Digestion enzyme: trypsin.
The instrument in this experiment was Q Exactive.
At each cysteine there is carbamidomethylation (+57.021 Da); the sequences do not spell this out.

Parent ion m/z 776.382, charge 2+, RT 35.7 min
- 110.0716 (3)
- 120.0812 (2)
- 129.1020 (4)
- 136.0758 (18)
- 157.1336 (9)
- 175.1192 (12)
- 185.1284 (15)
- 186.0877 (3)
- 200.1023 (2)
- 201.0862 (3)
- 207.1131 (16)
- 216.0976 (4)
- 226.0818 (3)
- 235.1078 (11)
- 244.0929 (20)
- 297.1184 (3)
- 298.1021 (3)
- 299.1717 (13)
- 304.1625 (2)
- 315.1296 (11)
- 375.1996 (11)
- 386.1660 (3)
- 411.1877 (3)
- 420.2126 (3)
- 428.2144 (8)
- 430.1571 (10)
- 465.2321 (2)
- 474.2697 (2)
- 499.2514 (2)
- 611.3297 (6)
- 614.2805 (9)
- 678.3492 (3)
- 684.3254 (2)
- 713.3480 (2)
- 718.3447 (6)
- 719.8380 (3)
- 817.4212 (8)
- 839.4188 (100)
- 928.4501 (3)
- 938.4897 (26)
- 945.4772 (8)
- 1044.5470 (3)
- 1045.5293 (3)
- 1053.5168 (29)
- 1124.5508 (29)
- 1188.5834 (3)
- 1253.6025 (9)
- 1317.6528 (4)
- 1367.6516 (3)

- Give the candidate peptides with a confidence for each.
  LANEADVPMHVAER (confidence 99%)

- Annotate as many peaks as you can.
  839.4188 [y7], 1053.5168 [y9], 1124.5508 [y10], 938.4897 [y8], 244.0929 [internal-NE], 185.1284 [b2], 299.1717 [b3], 175.1192 [y1], 375.1996 [y3], 315.1296 [internal-ANE], 430.1571 [internal-NEAD], 157.1336 [a2], 614.2805 [b6], 1253.6025 [y11], 428.2144 [b4], 611.3297 [y5], 216.0976 [internal-NE-28], 420.2126 [y7(2+)], 186.0877 [internal-AN], 386.1660 [internal-ANEA], 110.0716 [Imm-H], 1367.6516 [y12], 297.1184 [internal-ANE-18], 411.1877 [b4-17], 201.0862 [internal-EA], 226.0818 [internal-NE-18], 719.8380 [y13(2+)], 499.2514 [b5], 474.2697 [y4], 304.1625 [y2], 684.3254 [y12(2+)], 713.3480 [b7], 465.2321 [internal-VPMH]
Another precursor seems to contribute: YAEGSVQVEFGHTK/2 at m/z 776.37, with 235.1078 [b2], 817.4212 [y7], 945.4772 [y8], 1044.5470 [y9], 1317.6528 [y12]